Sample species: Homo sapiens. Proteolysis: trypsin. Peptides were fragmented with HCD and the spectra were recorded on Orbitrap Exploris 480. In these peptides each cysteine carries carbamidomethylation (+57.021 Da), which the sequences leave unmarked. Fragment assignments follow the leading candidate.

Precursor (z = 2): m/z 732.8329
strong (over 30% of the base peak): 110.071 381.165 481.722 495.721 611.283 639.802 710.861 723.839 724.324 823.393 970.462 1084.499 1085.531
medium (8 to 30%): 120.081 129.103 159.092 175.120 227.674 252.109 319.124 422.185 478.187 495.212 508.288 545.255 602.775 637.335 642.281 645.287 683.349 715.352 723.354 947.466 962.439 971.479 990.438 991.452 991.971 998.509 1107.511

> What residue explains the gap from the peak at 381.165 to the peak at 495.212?
Observed difference: 114.047. Matching residue: asparagine (N). Residue mass: 114.043.

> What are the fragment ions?
175.120 is y1 +R, 508.288 is y4 +GYI, 637.335 is y5 +E, 823.393 is y7 +GE, 970.462 is y8 +F, 1084.499 is y9 +N, 611.283 is y10²⁺ +H, 639.802 is y11²⁺ +G, 381.165 is b3 +WGH, 495.212 is b4 +N, 642.281 is b5 +F, 602.775 is y10-NH3²⁺, 478.187 is b4-NH3, 723.839 is parent-H2O²⁺, 724.324 is parent-NH3²⁺, 252.109 is internal HN, 110.071 is H immonium, 120.081 is F immonium, 159.092 is W immonium

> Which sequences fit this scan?
WGHNFGEEGYIR [very strong, 99%]

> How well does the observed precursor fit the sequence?
theoretical_mz=732.8364; error=-4.8 ppm.